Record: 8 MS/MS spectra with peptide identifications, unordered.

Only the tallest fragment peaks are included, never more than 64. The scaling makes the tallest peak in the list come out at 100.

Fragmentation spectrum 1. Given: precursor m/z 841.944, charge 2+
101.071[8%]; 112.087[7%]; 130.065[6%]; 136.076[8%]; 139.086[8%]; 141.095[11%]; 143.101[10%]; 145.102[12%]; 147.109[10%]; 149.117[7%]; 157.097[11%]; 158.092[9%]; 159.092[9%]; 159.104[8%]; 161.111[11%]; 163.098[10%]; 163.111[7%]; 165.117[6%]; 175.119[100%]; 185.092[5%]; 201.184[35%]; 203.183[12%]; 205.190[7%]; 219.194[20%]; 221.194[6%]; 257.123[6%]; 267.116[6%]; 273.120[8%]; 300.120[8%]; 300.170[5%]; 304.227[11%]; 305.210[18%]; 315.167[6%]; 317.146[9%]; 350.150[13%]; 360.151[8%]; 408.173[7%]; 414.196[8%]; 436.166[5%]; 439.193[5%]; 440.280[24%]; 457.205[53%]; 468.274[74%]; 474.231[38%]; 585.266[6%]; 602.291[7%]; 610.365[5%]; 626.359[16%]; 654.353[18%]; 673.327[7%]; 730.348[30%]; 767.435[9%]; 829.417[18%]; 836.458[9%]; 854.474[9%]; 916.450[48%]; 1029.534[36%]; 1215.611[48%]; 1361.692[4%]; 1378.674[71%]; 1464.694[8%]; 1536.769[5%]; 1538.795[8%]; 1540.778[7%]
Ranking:
* (itraq8)-YWLSVGAQPSDR	confident
Molecular formula: C69[13C]7H115N20[15N]O22
Intensity explained: 63%
Cleavages seen: 9 of 11
Species: Phaeodactylum tricornutum
Peak annotations: 101.071: Q immonium; 112.087: R-NH3 immonium; 136.076: Y immonium; 157.097: int. VG; 158.092: y1-NH3; 159.092: W immonium; 175.119: y1; 185.092: int. PS; 257.123: int. GAQ; 273.120: y2-NH3; 300.120: int. PSD; 300.170: int. WL; 315.167: int. SVGA; 360.151: y3-NH3; 440.280: a1; 457.205: y4-NH3; 468.274: b1; 474.231: y4; 585.266: y5-NH3; 602.291: y5; 626.359: a2; 654.353: b2; 673.327: y6; 730.348: y7; 767.435: b3; 829.417: y8; 836.458: b4-H2O; 854.474: b4; 916.450: y9; 1029.534: y10; 1215.611: y11

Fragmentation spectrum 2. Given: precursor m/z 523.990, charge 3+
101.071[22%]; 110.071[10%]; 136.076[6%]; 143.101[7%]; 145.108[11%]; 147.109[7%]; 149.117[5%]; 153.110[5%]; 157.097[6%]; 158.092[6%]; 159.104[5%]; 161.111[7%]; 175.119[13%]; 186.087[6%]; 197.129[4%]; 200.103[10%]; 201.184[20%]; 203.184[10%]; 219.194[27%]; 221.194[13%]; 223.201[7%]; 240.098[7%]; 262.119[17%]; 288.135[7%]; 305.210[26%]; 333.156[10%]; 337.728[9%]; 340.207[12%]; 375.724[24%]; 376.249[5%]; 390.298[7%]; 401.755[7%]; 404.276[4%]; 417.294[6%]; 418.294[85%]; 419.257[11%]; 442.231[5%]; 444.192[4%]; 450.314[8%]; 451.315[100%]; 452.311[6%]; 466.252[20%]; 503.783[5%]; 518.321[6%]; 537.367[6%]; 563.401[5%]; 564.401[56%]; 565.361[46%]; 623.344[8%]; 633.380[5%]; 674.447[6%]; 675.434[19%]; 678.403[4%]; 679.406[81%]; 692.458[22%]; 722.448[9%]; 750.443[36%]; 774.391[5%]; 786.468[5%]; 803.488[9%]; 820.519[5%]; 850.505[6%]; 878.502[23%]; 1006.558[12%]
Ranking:
* (itraq8)-LFNAQQLK(itraq8)	confident
Molecular formula: C58[13C]14H120N18[15N]2O18
Intensity explained: 65%
Cleavages seen: 7 of 7
Species: Phaeodactylum tricornutum
Peak annotations: 101.071: Q immonium; 158.092: int. NA-CO; 186.087: int. NA; 200.103: int. AQ; 262.119: int. FN; 305.210: tag ion; 333.156: int. FNA; 390.298: a1; 418.294: b1; 451.315: y1; 537.367: a2; 564.401: y2; 565.361: b2; 674.447: y3-H2O; 675.434: y3-NH3; 679.406: b3; 692.458: y3; 722.448: a4; 750.443: b4; 803.488: y4-NH3; 820.519: y4; 850.505: a5; 878.502: b5; 1006.558: b6

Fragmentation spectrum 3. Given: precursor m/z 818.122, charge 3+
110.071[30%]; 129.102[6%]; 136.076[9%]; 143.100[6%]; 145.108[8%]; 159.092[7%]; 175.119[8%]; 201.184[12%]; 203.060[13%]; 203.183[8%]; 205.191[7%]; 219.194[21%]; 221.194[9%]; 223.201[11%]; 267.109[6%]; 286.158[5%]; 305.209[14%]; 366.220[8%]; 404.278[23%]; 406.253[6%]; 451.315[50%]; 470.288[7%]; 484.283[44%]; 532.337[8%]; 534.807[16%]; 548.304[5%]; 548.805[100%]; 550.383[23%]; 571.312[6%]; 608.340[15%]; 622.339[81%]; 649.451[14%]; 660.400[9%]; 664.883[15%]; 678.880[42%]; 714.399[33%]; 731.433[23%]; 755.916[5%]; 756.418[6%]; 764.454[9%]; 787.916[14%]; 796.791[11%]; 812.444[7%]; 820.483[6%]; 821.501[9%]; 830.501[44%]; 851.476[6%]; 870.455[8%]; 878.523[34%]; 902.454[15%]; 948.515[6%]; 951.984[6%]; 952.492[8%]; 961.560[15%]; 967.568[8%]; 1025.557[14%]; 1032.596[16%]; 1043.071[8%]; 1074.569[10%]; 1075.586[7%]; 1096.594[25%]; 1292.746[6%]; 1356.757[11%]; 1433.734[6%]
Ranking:
* (itraq8)-VQQAVHEFLAM(ox)GGDVVK(itraq8)	confident
Molecular formula: C95[13C]14H178N28[15N]2O31S
Intensity explained: 72%
Cleavages seen: 15 of 16
Species: Phaeodactylum tricornutum
Peak annotations: 110.071: H immonium; 267.109: int. HE; 305.209: tag ion; 404.278: b1; 451.315: y1; 484.283: b6^2; 532.337: b2; 548.805: b7^2; 550.383: y2; 622.339: b8^2; 649.451: y3; 660.400: b3; 678.880: b9^2; 714.399: b10^2; 731.433: b4; 787.916: b11^2; 796.791: precursor-CH4SO^3; 812.444: precursor-NH3^3; 821.501: y5; 830.501: b5; 878.523: y6; 902.454: b14^2; 951.984: b15^2; 952.492: y15-NH3^2; 961.560: y7-CH4SO; 967.568: b6; 1025.557: y7; 1032.596: y8-CH4SO; 1096.594: b7; 1292.746: y10-CH4SO; 1356.757: b9

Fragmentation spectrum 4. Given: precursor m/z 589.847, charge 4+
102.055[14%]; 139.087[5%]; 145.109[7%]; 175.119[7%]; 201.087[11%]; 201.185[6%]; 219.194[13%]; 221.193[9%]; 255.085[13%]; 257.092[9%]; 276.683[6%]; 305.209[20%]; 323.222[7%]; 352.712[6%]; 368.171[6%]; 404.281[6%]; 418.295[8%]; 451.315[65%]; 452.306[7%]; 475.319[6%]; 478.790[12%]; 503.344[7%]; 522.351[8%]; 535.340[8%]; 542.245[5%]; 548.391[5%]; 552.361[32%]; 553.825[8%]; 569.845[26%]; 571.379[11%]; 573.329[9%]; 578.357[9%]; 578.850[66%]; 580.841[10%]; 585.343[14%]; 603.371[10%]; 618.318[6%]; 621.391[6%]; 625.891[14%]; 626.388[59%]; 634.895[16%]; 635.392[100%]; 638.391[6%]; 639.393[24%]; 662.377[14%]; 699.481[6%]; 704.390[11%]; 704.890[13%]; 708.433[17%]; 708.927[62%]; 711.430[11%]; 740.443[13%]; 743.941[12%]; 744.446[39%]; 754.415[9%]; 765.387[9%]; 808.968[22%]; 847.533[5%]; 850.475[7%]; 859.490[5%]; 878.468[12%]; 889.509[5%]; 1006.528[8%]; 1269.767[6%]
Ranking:
* (itraq8)-LRPAVDISLFAETSTK(itraq8)	confident
Molecular formula: C92[13C]14H178N26[15N]2O31
Intensity explained: 63%
Cleavages seen: 11 of 15
Peak annotations: 102.055: E immonium; 201.087: int. AE; 276.683: y2^2; 305.209: tag ion; 418.295: b1; 451.315: y1; 478.790: b6^2; 535.340: b7^2; 552.361: y2; 569.845: b8-H2O^2; 578.850: b8^2; 585.343: precursor-H2O^4; 621.391: y3-H2O; 626.388: b9-H2O^2; 635.392: b9^2; 639.393: y3; 708.927: b10^2; 740.443: y4; 744.446: b11^2; 808.968: b12^2; 850.475: b13-H2O^2; 859.490: b13^2; 1269.767: b9

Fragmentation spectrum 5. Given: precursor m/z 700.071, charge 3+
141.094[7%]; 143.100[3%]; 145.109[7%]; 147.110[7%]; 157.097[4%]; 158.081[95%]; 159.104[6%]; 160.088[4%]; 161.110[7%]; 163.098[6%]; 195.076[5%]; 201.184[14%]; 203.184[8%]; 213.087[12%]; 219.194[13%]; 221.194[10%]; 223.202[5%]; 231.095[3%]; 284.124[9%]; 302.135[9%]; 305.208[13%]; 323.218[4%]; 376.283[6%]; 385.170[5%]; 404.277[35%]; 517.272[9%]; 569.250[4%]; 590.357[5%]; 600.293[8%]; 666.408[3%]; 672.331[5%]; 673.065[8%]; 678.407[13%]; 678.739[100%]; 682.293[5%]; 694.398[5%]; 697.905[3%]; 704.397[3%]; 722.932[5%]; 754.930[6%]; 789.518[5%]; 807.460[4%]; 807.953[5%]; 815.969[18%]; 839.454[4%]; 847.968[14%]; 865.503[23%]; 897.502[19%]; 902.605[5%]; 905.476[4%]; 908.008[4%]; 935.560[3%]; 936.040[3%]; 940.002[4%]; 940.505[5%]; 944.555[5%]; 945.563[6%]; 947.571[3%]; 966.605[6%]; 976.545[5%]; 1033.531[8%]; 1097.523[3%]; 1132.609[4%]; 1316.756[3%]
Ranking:
* (itraq8)-VWNSNQVIVM(ox)K(itraq8)R	confident
Molecular formula: C79[13C]14H156N26[15N]2O24S
Intensity explained: 37%
Cleavages seen: 6 of 11
Species: Phaeodactylum tricornutum
Peak annotations: 376.283: a1; 404.277: b1; 590.357: b2; 678.739: precursor-CH4SO^3; 694.398: precursor-NH3^3; 697.905: y9^2; 704.397: b3; 722.932: y10-CH4SO^2; 754.930: y10^2; 789.518: y4-CH4SO; 815.969: y11-CH4SO^2; 839.454: y11-NH3^2; 847.968: y11^2; 902.605: y5-CH4SO; 905.476: b5; 966.605: y5; 1033.531: b6; 1132.609: b7

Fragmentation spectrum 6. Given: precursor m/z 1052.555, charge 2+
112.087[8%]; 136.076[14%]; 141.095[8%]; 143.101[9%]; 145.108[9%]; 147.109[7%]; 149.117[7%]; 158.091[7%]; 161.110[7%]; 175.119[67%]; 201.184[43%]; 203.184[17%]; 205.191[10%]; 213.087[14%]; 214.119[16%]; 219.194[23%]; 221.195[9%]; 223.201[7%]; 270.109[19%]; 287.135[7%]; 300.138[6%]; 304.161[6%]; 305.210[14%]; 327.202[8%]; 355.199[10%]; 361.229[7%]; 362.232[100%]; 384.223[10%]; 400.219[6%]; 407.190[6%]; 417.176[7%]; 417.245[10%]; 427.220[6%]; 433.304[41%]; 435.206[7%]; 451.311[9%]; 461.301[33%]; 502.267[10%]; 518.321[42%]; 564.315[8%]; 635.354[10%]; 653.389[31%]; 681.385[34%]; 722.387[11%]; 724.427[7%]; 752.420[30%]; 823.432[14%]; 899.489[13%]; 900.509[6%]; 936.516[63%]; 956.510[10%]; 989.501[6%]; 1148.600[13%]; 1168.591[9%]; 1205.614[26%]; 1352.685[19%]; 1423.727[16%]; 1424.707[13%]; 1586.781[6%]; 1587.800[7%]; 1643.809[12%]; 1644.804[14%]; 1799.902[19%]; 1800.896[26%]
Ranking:
* (itraq8)-GVGYAFGPDITSAFLER	confident
Molecular formula: C90[13C]7H146N23[15N]O28
Intensity explained: 70%
Cleavages seen: 15 of 16
Species: Phaeodactylum tricornutum
Peak annotations: 112.087: R-NH3 immonium; 136.076: Y immonium; 158.091: y1-NH3; 175.119: y1; 213.087: int. PD; 270.109: int. GPD; 287.135: y2-NH3; 304.161: y2; 305.210: tag ion; 362.232: b1; 400.219: y3-NH3; 407.190: int. TSAF; 417.176: int. FGPD; 417.245: y3; 427.220: int. PDIT; 433.304: a2; 461.301: b2; 518.321: b3; 564.315: y4; 635.354: y5; 653.389: a4; 681.385: b4; 722.387: y6; 724.427: a5; 752.420: b5; 823.432: y7; 899.489: b6; 936.516: y8; 956.510: b7; 1148.600: y10; 1168.591: b9; 1205.614: y11; 1352.685: y12; 1423.727: y13; 1586.781: y14; 1643.809: y15; 1644.804: y15 isotope

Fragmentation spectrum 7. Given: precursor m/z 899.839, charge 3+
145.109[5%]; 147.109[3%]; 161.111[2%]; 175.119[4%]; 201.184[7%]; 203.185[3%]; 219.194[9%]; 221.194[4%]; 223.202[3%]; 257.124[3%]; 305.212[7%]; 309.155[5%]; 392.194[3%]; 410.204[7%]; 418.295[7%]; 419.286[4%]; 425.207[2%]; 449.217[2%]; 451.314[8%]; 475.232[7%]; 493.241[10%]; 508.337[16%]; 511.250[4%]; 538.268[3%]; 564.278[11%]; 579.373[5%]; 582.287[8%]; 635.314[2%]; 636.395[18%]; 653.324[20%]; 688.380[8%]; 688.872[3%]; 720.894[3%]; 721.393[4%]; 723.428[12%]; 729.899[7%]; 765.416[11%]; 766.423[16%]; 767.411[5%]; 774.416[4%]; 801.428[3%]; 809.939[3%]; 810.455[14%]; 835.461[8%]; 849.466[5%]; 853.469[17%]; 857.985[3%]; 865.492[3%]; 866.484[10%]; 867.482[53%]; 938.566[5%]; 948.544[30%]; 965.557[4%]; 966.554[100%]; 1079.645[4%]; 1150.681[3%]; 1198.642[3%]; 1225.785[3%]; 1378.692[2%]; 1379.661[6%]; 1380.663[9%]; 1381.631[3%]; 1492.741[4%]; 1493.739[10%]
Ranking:
* (itraq8)-NFSLSIPPNTTAALVGSSGAGK(itraq8)	fairly confident
* (itraq8)-NFSLSIPPNTTAAVLGSSGAGK(itraq8)	doubtful
Molecular formula: C105[13C]14H197N31[15N]2O37
Intensity explained: 59%
Cleavages seen: 11 of 21
Species: Phaeodactylum tricornutum
Peak annotations (first sequence): 305.212: tag ion; 309.155: int. PPN; 410.204: int. PPNT; 451.314: y1; 508.337: y2; 511.250: int. PPNTT; 579.373: y3; 582.287: int. PPNTTA; 636.395: y4; 723.428: y5; 810.455: y6; 835.461: b5-H2O; 849.466: y7-H2O; 853.469: b5; 866.484: y16^2; 867.482: y7; 948.544: b6-H2O; 966.554: b6; 1079.645: y9; 1150.681: y10

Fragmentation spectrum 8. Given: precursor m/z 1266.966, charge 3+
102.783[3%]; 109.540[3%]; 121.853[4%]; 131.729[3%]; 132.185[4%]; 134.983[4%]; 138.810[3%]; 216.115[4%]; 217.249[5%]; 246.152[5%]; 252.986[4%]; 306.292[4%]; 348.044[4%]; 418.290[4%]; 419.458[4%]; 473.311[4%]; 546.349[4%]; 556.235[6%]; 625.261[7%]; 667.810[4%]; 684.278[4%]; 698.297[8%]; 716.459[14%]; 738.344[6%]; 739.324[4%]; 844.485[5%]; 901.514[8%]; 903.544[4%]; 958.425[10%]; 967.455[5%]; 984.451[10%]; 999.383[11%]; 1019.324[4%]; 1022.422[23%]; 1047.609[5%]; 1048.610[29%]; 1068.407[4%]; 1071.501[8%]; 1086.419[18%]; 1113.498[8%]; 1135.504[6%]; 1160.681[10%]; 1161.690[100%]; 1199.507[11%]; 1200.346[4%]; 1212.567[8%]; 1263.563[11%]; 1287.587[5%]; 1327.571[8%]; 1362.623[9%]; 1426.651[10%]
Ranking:
* (itraq8)-IQGIGAGFIPGNADTSLLDEVVQISGEDSM(ox)AM(ox)AR	fairly confident
Molecular formula: C154[13C]7H264N43[15N]O57S2
Intensity explained: 63%
Cleavages seen: 12 of 33
Species: Phaeodactylum tricornutum
Peak annotations: 246.152: y2; 418.290: b1; 546.349: b2; 556.235: int. PGNADT; 698.297: y6; 716.459: b4; 999.383: y9; 1022.422: y10-CH4SO; 1048.610: b8; 1068.407: y10-H2O; 1086.419: y10; 1135.504: y11-CH4SO; 1161.690: b9; 1199.507: y11; 1263.563: y12-CH4SO; 1327.571: y12; 1362.623: y13-CH4SO; 1426.651: y13

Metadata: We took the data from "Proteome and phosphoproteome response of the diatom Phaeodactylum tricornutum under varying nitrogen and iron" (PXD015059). Source organism: Phaeodactylum tricornutum. Digestion protease: trypsin. The mass spectrometer was LTQ Orbitrap Velos.